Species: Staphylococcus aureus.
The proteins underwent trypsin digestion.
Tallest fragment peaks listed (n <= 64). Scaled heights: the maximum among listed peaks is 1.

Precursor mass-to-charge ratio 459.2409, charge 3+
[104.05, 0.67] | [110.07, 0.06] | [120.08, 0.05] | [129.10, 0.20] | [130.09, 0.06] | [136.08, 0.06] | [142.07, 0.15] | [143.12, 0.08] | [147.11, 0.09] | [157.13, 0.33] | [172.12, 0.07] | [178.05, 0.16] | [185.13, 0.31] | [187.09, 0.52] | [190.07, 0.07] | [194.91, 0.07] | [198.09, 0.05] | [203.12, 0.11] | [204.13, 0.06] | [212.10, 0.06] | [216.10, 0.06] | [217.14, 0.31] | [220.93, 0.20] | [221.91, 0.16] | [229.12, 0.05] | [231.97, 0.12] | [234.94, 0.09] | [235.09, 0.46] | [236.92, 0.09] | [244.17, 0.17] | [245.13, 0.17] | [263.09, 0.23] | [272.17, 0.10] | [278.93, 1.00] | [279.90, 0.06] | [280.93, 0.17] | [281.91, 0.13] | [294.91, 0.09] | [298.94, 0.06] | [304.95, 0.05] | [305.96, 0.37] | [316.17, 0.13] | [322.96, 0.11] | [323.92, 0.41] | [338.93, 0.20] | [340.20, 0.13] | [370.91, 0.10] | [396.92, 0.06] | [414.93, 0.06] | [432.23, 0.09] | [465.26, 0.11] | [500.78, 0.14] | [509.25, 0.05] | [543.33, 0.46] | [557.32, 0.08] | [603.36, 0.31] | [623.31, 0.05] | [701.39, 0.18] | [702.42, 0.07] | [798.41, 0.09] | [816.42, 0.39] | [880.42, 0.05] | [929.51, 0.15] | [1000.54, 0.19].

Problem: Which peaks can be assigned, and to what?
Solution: 147.11 (y1 +K); 204.13 (y2 +G); 543.33 (y5 +PNK); 272.17 (y5^2+); 701.39 (y7 +GT); 816.42 (y8 +D); 929.51 (y9 +L); 465.26 (y9^2+); 1000.54 (y10 +A); 500.78 (y10^2+); 557.32 (y11^2+ +I); 263.09 (b2 +MM); 129.10 (y1-H2O); 130.09 (y1-NH3); 798.41 (y8-H2O); 235.09 (a2); 316.17 (int(MIA)); 340.20 (int(PNK)); 104.05 (imm(M))

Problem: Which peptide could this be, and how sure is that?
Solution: MMIALDGTPNKGK
Estimated probability: 99%

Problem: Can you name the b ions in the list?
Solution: b2.